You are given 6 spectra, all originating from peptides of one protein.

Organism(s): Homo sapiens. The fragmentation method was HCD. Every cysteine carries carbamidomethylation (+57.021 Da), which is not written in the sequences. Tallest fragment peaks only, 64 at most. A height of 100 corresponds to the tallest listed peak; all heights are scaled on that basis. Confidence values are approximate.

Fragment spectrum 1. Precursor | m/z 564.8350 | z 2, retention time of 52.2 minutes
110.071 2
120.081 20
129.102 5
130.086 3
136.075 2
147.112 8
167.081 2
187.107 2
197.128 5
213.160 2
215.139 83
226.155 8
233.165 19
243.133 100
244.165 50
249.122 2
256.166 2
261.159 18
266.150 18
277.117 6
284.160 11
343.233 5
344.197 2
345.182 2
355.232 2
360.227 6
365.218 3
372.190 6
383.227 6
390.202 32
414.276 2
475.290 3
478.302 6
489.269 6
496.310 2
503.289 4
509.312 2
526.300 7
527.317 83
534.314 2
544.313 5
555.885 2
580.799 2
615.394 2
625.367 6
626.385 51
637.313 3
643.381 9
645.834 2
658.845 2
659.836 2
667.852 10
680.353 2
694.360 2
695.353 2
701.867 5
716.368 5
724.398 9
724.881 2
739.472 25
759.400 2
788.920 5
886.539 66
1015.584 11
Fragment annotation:
- y1, 147.112
- y2, 244.165
- y3, 343.233
- y5, 527.317
- y6, 626.385
- y7, 739.472
- y8, 886.539
- y9, 1015.584
- b2, 243.133
- b3, 390.202
- b4, 503.289
- y1-H2O, 129.102
- y1-NH3, 130.086
- y2-H2O, 226.155
- y5-H2O, 509.312
- b3-H2O, 372.190
- a2, 215.139
- a4, 475.290
- SV internal, 187.107
- VP internal, 197.128
- IV internal, 213.160
- FI-CO internal, 233.165
- EF-CO internal, 249.122
- FI internal, 261.159
- VPS-H2O internal, 266.150
- EF internal, 277.117
- VPS internal, 284.160
- FIV internal, 360.227
- VPSV internal, 383.227
- EFIV internal, 489.269
- immonium F, 120.081
Candidates:
- IEFIVPSVPK	very strong, 99%

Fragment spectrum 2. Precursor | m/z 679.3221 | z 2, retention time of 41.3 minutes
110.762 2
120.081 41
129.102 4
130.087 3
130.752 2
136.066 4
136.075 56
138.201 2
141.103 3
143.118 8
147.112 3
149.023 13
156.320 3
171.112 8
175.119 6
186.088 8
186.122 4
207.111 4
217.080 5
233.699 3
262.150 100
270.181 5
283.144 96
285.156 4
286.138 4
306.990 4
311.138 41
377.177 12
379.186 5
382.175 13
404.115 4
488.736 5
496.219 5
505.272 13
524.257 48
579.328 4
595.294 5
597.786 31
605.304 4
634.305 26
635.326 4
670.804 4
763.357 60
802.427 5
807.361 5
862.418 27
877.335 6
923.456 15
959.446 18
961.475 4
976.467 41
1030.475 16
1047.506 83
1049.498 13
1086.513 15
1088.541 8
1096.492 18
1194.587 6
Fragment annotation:
- y1, 175.119
- y2, 262.150
- y3, 377.177
- y4, 505.272
- y5, 634.305
- y6, 763.357
- y7, 862.418
- y8, 976.467
- y8²⁺, 488.736
- y9, 1047.506
- y9²⁺, 524.257
- y10, 1194.587
- y10²⁺, 597.786
- b2, 311.138
- b3, 382.175
- b4, 496.219
- b5, 595.294
- b9, 1096.492
- y8-NH3, 959.446
- y9-NH3, 1030.475
- a2, 283.144
- prec-NH3²⁺, 670.804
- AN internal, 186.088
- ANV internal, 285.156
- immonium F, 120.081
- immonium Y, 136.075
Candidates:
- YFANVEEKDSR	very strong, 99%

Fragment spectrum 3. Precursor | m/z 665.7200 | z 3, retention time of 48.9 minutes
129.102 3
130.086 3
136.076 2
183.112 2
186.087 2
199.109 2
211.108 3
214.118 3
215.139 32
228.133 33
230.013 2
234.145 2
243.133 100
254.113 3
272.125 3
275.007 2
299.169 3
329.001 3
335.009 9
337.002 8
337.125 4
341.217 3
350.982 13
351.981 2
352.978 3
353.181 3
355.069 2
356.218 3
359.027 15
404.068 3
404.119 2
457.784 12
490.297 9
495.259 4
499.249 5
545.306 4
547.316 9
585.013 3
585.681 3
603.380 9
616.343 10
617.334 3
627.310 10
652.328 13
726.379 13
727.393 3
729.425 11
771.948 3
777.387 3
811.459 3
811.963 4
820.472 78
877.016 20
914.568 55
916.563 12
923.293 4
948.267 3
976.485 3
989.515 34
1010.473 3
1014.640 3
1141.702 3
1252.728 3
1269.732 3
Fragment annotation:
- y2, 234.145
- y4, 490.297
- y5, 603.380
- y8, 914.568
- y8²⁺, 457.784
- y10, 1141.702
- y14²⁺, 771.948
- y15²⁺, 820.472
- y15³⁺, 547.316
- y16²⁺, 877.016
- y16³⁺, 585.013
- b2, 243.133
- b3, 356.218
- y1-H2O, 129.102
- y1-NH3, 130.086
- y11-NH3, 1252.728
- y15-H2O²⁺, 811.459
- y15-NH3²⁺, 811.963
- a2, 215.139
- PT internal, 199.109
- VQ internal, 228.133
- PSS-H2O internal, 254.113
- PSS internal, 272.125
- PSSVQ internal, 499.249
- PSSVQQ internal, 627.310
Candidates:
- IEIPSSVQQVPTIIKQSK	very strong, 99%

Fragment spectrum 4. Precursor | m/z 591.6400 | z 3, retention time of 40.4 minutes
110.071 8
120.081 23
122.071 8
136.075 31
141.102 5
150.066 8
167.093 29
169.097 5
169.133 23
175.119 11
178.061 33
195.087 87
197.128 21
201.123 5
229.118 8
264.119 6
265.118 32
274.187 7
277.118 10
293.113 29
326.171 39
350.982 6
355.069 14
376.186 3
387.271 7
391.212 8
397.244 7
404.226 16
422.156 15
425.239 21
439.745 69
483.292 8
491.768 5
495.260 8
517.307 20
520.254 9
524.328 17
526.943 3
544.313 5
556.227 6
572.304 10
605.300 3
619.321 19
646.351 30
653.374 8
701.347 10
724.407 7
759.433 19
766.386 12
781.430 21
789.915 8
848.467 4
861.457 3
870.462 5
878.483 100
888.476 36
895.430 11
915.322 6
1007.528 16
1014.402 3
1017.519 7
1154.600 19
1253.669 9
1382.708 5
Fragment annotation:
- y1, 175.119
- y2, 274.187
- y3, 387.271
- y4, 524.328
- y5, 653.374
- y6, 724.407
- y7, 781.430
- y8, 878.483
- y8²⁺, 439.745
- y9, 1007.528
- y10, 1154.600
- y11, 1253.669
- y12, 1382.708
- b3, 391.212
- b4, 520.254
- b5, 619.321
- b6, 766.386
- b7, 895.430
- y8-NH3, 861.457
- y9-H2O²⁺, 495.260
- EVF internal, 376.186
- PGAEHI internal, 605.300
- immonium H, 110.071
- immonium F, 120.081
Candidates:
- [Carbamyl]-HPIEVFEPGAEHIVR	very strong, 99%

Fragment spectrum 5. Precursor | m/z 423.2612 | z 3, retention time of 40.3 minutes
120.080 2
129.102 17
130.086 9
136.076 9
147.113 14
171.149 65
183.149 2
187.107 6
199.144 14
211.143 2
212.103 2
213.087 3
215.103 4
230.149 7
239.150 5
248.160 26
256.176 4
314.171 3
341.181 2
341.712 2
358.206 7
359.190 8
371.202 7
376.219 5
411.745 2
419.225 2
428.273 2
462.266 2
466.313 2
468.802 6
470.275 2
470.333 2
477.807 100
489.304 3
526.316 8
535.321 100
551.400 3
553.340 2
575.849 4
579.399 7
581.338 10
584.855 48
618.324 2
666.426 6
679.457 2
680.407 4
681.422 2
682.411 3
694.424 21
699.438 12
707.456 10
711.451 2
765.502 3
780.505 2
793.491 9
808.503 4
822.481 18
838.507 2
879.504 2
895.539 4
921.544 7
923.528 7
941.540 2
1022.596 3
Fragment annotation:
- y1, 147.113
- y2, 248.160
- y3, 376.219
- y4, 489.304
- y6, 699.438
- y7²⁺, 428.273
- y8²⁺, 477.807
- y9²⁺, 535.321
- y10²⁺, 584.855
- b2, 199.144
- b3, 314.171
- y1-H2O, 129.102
- y1-NH3, 130.086
- y2-H2O, 230.149
- y3-H2O, 358.206
- y3-NH3, 359.190
- y6-H2O, 681.422
- y6-NH3, 682.411
- y6-NH3²⁺, 341.712
- y7-NH3, 838.507
- y8-H2O²⁺, 468.802
- y9-H2O²⁺, 526.316
- y10-H2O²⁺, 575.849
- a2, 171.149
- PL-CO internal, 183.149
- VD-CO internal, 187.107
- PL internal, 211.143
- VD internal, 215.103
- VR internal, 256.176
- DVR internal, 371.202
- VRPL internal, 466.313
Candidates:
- VVDVRPLIQTK	very strong, 99%

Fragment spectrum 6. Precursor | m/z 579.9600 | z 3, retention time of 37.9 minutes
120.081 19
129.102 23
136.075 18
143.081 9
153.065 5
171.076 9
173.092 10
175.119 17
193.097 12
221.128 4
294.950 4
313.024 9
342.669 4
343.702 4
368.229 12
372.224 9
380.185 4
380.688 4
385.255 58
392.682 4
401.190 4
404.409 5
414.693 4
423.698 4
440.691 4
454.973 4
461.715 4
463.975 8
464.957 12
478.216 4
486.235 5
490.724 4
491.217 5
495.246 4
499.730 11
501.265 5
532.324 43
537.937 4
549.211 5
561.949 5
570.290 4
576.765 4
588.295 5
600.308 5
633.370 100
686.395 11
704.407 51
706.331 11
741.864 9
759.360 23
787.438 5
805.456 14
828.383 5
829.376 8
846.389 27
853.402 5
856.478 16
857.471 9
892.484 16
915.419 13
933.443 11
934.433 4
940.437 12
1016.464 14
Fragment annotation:
- y1, 175.119
- y3, 385.255
- y4, 532.324
- y5, 633.370
- y6, 704.407
- y7, 805.456
- y8, 892.484
- b4, 372.224
- b5, 501.265
- b6, 588.295
- b8, 759.360
- b8²⁺, 380.185
- b9, 846.389
- b9²⁺, 423.698
- y3-NH3, 368.229
- y6-H2O, 686.395
- y6-H2O²⁺, 343.702
- y7-H2O, 787.438
- b6-H2O, 570.290
- b7-H2O²⁺, 342.669
- b9-H2O, 828.383
- b9-NH3, 829.376
- b9-H2O²⁺, 414.693
- b10-H2O, 915.419
- b11-H2O, 1016.464
- TA internal, 173.092
- immonium F, 120.081
Candidates:
- KGSVESNGSSTATFPLR	very strong, 99%

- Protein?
  Neural cell adhesion molecule L1-like protein (CHL1, O00533).

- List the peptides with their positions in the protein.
  IEIPSSVQQVPTIIKQSK (25-42), IEFIVPSVPK (123-132), YFANVEEKDSR (189-199), VVDVRPLIQTK (418-428), HPIEVFEPGAEHIVR (1032-1046), KGSVESNGSSTATFPLR (1191-1207).

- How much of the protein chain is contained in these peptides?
  covered=82; length=1208 residues; coverage=7%